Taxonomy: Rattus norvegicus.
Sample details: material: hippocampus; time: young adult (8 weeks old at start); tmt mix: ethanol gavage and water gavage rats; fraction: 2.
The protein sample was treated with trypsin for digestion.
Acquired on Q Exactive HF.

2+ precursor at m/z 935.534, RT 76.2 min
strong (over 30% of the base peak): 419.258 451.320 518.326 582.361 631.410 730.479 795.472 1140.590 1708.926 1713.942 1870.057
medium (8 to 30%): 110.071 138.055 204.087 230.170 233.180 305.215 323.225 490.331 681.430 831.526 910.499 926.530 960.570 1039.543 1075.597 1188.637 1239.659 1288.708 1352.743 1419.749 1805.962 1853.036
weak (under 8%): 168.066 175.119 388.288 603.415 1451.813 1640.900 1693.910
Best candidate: [TMTpro]-NVLVTEDNVMK[TMTpro] (prob. 99%)
Theoretical neutral mass: 1869.0527 Da | Bond coverage: 10 of 10 | Observed mass: 1869.053 Da | Order taken from the database: none
Fragment matches: 305.215 = tag ion; 419.258 = b1; 451.320 = y1; 490.331 = a2; 518.326 = b2; 582.361 = y2; 603.415 = a3; 631.410 = b3; 681.430 = y3; 730.479 = b4; 795.472 = y4; 831.526 = b5; 910.499 = y5; 926.530 = precursor-H2O++; 960.570 = b6; 1039.543 = y6; 1075.597 = b7; 1140.590 = y7; 1239.659 = y8; 1288.708 = b9; 1352.743 = y9; 1419.749 = b10; 1451.813 = y10; 1870.057 = precursor